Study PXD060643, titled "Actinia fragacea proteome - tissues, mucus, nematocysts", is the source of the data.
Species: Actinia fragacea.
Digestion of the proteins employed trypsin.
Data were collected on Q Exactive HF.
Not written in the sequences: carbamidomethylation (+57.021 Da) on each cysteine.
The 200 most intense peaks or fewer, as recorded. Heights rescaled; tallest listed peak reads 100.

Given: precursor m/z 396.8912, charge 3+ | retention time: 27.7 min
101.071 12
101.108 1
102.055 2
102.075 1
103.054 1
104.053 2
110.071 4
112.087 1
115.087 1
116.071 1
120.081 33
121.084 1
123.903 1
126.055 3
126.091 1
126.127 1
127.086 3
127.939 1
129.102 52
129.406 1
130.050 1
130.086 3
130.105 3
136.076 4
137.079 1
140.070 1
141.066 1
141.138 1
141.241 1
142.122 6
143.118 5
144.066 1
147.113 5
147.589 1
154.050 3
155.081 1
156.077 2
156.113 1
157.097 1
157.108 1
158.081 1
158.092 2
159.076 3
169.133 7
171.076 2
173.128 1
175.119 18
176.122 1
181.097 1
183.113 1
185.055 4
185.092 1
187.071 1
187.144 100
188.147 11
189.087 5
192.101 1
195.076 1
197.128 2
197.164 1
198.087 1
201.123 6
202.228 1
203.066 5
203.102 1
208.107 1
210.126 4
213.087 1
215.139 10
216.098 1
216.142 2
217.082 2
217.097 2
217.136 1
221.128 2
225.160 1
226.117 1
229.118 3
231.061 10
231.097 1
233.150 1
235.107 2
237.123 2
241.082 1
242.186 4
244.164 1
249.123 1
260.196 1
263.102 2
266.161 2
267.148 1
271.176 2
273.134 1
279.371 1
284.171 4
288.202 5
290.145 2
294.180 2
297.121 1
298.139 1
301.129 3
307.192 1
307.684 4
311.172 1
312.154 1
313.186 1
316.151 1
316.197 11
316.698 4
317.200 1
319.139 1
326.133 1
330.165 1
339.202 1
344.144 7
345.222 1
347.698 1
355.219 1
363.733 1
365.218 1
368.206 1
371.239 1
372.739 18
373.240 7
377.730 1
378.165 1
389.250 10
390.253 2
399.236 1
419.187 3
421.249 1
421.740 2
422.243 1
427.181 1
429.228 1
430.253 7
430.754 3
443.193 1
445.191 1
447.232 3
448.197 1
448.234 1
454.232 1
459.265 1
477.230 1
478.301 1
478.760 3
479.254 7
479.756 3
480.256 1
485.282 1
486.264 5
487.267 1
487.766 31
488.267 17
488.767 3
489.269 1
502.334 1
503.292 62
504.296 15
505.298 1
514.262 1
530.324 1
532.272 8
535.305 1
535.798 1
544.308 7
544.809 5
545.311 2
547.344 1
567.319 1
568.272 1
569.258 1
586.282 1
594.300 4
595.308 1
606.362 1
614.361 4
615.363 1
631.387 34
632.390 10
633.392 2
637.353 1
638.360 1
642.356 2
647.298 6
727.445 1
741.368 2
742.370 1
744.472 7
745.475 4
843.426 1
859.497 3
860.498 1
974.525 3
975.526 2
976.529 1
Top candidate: TIDDLKNTIR (99%)
Modifications: none
Formula: C50H89N15O18
Precursor mass error: +0.6 ppm
Intensity explained: 64%
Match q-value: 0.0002
Assigned peaks:
ion	m/z
y1	175.119
y2	288.202
y3	389.250
y4	503.292
y5	631.387
y5(2+)	316.197
y6	744.472
y6(2+)	372.739
y7	859.497
y7(2+)	430.253
y8	974.525
y8(2+)	487.766
y9(2+)	544.308
b2	215.139
b3	330.165
b4	445.191
y1-H2O	157.108
y1-NH3	158.092
y2-NH3	271.176
y3-H2O	371.239
y4-H2O	485.282
y4-NH3	486.264
y5-NH3	614.361
y5-H2O(2+)	307.192
y5-NH3(2+)	307.684
y6-NH3	727.445
y6-H2O(2+)	363.733
y7-H2O(2+)	421.249
y7-NH3(2+)	421.740
y8-H2O(2+)	478.760
y8-NH3(2+)	479.254
y9-H2O(2+)	535.305
y9-NH3(2+)	535.798
b2-H2O	197.128
b3-H2O	312.154
b4-H2O	427.181
a2	187.144
internal NT-H2O	198.087
internal ID-CO	201.123
internal DD-CO	203.066
internal NT	216.098
internal ID	229.118
internal DD	231.061
internal LK	242.186
internal IDD	344.144
immonium K	101.108
immonium R-NH3	112.087
y1 M+1	176.122
a2 M+1	188.147
b2 M+1	216.142
y5(2+) M+1	316.698
y5(2+) M+2	317.200
y6(2+) M+1	373.240
y3 M+1	390.253
y7-NH3(2+) M+1	422.243
y7(2+) M+1	430.754
y8-NH3(2+) M+1	479.756
y8-NH3(2+) M+2	480.256
y4-NH3 M+1	487.267
y8(2+) M+1	488.267
y8(2+) M+2	488.767
y8(2+) M+3	489.269
y4 M+1	504.296
y4 M+2	505.298
y9(2+) M+1	544.809
y9(2+) M+2	545.311
y5-NH3 M+1	615.363
y5 M+1	632.390
y5 M+2	633.392
y6 M+1	745.475
y7 M+1	860.498
y8 M+1	975.526
y8 M+2	976.529